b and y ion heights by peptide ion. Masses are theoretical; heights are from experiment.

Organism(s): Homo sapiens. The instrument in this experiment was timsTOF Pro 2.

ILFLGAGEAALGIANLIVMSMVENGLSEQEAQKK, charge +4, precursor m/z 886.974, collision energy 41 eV
1. 275.208 = 30 <y2>
2. 374.244 = 24 <b3>
3. 403.266 = 46 <y3>
4. 474.303 = 27 <y4>
5. 544.349 = 29 <b5>
6. 559.296 = 19 <y10^2+>
7. 615.386 = 24 <b6>
8. 672.408 = 33 <b7>
9. 730.373 = 11 <y13^2+>
10. 731.405 = 58 <y6>
11. 839.409 = 11 <y15^2+>
12. 872.488 = 12 <b9>
13. 904.930 = 82 <y16^2+>
14. 943.525 = 12 <b10>
15. 947.479 = 41 <y8>
16. 954.464 = 100 <y17^2+>
17. 1056.609 = 73 <b11>
18. 1113.630 = 26 <b12>
19. 1117.585 = 45 <y10>
20. 1124.569 = 34 <y20^2+>
21. 1160.088 = 25 <y21^2+>
22. 1297.751 = 26 <b14>
23. 1360.670 = 12 <y12>
24. 1459.739 = 43 <y13>
25. 1524.878 = 12 <b16>

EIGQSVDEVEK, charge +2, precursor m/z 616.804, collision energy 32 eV
1. 243.134 = 14 <b2>
2. 276.155 = 29 <y2>
3. 375.224 = 54 <y3>
4. 504.266 = 87 <y4>
5. 515.246 = 14 <b5>
6. 619.293 = 56 <y5>
7. 718.362 = 12 <y6>
8. 729.341 = 57 <b7>
9. 805.394 = 45 <y7>
10. 933.452 = 30 <y8>
11. 990.474 = 100 <y9>
12. 1103.558 = 13 <y10>

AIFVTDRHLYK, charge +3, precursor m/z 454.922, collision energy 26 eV
1. 310.176 = 48 <y2>
2. 358.714 = 11 <y5^2+>
3. 466.751 = 100 <y7^2+>
4. 516.285 = 80 <y8^2+>
5. 560.319 = 11 <y4>
6. 589.819 = 74 <y9^2+>
7. 716.420 = 67 <y5>
8. 831.447 = 53 <y6>
9. 932.495 = 37 <y7>
10. 1031.563 = 11 <y8>

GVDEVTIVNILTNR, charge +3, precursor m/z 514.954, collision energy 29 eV
1. 390.210 = 19 <y3>
2. 401.167 = 52 <b4>
3. 500.235 = 37 <b5>
4. 503.294 = 48 <y4>
5. 601.283 = 63 <b6>
6. 616.378 = 100 <y5>
7. 730.421 = 83 <y6>
8. 829.489 = 48 <y7>

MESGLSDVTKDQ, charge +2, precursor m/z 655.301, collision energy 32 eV
1. 348.122 = 23 <b3>
2. 390.198 = 57 <y3>
3. 491.246 = 70 <y4>
4. 590.314 = 91 <y5>
5. 705.341 = 25 <y6>
6. 792.373 = 100 <y7>
7. 962.479 = 48 <y9>
8. 1049.511 = 93 <y10>
9. 1178.554 = 55 <y11>

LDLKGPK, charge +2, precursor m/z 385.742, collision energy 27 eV
1. 244.166 = 11 <y2>
2. 301.187 = 59 <y3>
3. 429.282 = 57 <y4>
4. 527.319 = 24 <b5>
5. 542.366 = 51 <y5>
6. 657.393 = 100 <y6>

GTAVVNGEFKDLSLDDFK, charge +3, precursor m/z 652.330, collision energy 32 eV
1. 230.114 = 62 <b3>
2. 294.181 = 42 <y2>
3. 409.208 = 64 <y3>
4. 524.235 = 46 <y4>
5. 540.782 = 53 <y9^2+>
6. 614.316 = 53 <y10^2+>
7. 637.319 = 28 <y5>
8. 707.348 = 85 <y12^2+>
9. 724.351 = 27 <y6>
10. 764.370 = 66 <y13^2+>
11. 813.904 = 58 <y14^2+>
12. 837.435 = 28 <y7>
13. 863.438 = 100 <y15^2+>
14. 898.957 = 31 <y16^2+>
15. 952.462 = 14 <y8>
16. 1080.557 = 34 <y9>
17. 1227.626 = 31 <y10>

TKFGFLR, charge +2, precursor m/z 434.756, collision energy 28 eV
1. 230.150 = 28 <b2>
2. 288.203 = 20 <y2>
3. 377.218 = 21 <b3>
4. 435.271 = 17 <y3>
5. 492.293 = 39 <y4>
6. 639.361 = 100 <y5>
7. 767.456 = 8 <y6>